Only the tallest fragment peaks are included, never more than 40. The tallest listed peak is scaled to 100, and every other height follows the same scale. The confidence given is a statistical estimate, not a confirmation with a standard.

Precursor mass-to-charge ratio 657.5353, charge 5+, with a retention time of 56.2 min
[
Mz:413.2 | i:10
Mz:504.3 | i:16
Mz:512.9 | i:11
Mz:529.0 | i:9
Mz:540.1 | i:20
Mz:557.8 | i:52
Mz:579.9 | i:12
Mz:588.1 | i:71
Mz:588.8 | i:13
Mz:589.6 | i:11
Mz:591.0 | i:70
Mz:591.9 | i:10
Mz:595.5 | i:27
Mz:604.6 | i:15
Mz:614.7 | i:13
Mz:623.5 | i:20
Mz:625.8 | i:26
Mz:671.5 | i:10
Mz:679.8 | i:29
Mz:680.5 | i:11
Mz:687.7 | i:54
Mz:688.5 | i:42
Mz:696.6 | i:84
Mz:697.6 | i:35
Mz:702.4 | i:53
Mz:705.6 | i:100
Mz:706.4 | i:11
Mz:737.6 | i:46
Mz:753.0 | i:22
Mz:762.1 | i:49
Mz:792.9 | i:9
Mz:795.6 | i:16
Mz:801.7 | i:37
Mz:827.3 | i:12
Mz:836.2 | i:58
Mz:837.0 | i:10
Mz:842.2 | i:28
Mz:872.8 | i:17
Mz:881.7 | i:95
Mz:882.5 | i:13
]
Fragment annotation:
705.6: y13++
881.7: b15++
588.1: b15+++
591.0: y11++
702.4: b18+++
762.1: y14++
737.6: b13++
801.7: b14++
842.2: y15++
795.6: y7
504.3: y4
604.6: y16+++
579.9: b10++
512.9: y9++
Call: LRDKLTPNGYSLDQC[+57.0215]IQTGVDNPGHPFIK (0.90)
Modified residues: carbamidomethylation on C15; Chemical formula: C144H227N41O45S; Theoretical neutral mass: 3282.6455 Da; Bonds covered: 9 of 28; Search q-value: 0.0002; Order not fixed by the main ion series: L1-Y10, S11-D13, Q17-T18, G19-V20, D21-N22, P23-H25, P26-K29

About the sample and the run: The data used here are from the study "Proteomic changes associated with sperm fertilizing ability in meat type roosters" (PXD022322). Species: Gallus gallus. The sample: material: spermatozoa. Proteins were digested with trypsin. Data acquired on LTQ Orbitrap Velos. Fragment m/z values are accurate only to about 0.5.